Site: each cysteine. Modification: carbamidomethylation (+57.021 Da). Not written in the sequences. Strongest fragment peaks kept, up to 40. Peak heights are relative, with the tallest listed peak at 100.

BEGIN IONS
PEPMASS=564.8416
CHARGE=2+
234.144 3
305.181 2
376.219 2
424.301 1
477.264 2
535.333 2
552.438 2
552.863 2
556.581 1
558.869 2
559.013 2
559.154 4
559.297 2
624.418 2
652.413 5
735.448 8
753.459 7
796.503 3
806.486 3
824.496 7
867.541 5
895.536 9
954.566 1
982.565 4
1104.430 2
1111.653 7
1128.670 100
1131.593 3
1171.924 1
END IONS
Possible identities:
1. RVPVTVTAASK - near certain, 99%
Chemical formula: C49H89N15O15
Calculated monoisotopic mass: 1127.6663 Da
Intensity explained: 85%
Bond coverage: 5 of 10
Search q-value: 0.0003
From protein: G2/mitotic-specific cyclin-B1 (Ccnb1, P24860)
Protein's organism: Mus musculus
Measured neutral mass: 1127.669 Da
Order not shown by the fragments: R1-V6
Ion assignments: {"y2": 234.144, "y3": 305.181, "y4": 376.219, "y5": 477.264, "b5-H2O": 535.333, "a6": 624.418, "b6": 652.413, "b7-H2O": 735.448, "b7": 753.459, "a8": 796.503, "b8-H2O": 806.486, "b8": 824.496, "a9": 867.541, "b9": 895.536, "y10-H2O": 954.566, "b10": 982.565, "precursor": 1128.670}

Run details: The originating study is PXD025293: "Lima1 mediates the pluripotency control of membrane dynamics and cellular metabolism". Sample origin: Mus musculus. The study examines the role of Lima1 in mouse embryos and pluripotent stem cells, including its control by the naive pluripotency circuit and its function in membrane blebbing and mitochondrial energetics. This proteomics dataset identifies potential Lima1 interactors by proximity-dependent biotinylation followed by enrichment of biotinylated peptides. The peptides result from digestion with trypsin. Measured on timsTOF Pro. Peaks come from MaxQuant's processed lists, in which most multiply charged fragments are given as 1+.